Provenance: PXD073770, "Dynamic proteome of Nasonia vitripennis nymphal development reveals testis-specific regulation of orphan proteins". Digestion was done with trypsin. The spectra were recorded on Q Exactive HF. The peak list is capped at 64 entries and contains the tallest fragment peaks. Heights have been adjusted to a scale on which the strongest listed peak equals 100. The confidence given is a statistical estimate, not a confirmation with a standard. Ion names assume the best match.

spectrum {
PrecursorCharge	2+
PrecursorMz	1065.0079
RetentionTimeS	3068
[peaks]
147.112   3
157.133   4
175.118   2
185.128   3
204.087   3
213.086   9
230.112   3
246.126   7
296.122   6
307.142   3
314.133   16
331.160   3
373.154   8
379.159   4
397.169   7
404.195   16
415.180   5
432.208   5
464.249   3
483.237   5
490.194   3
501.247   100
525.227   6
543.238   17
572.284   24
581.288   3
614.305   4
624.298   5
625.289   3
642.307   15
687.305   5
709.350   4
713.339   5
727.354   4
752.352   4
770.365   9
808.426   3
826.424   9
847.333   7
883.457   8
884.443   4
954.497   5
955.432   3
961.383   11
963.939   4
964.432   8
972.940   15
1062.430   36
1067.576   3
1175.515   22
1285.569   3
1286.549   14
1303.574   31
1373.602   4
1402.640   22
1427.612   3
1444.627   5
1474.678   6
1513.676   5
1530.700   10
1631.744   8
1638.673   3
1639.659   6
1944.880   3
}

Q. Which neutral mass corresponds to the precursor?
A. Using (m/z − 1.00728) × 2, the mass is 2128.001 Da.

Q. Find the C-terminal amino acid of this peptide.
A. Residue: lysine (K).

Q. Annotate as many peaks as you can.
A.
147.112,y1
157.133,a2
185.128,b2
213.086,internal-PD
230.112,internal-TQ
296.122,internal-PDT-H2O
307.142,y2
314.133,internal-PDT
331.160,internal-TTQ
404.195,y3
415.180,internal-PDTT
483.237,y4-H2O
501.247,y4
543.238,internal-PDTTQ
572.284,y5
581.288,b6-H2O
642.307,internal-PDTTQV
687.305,y6
709.350,b7-H2O
727.354,b7
826.424,b8
847.333,y7
961.383,y8
963.939,y17-H2O^2
964.432,y17-NH3^2
972.940,y17^2
1062.430,y9
1067.576,b10
1175.515,y10
1285.569,y11-H2O
1286.549,y11-NH3
1303.574,y11
1402.640,y12
1513.676,y13-NH3
1530.700,y13
1631.744,y14
1944.880,y17

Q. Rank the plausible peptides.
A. ALPDTTQVQITNC(cam)DAPPC(cam)K
Reliability: very strong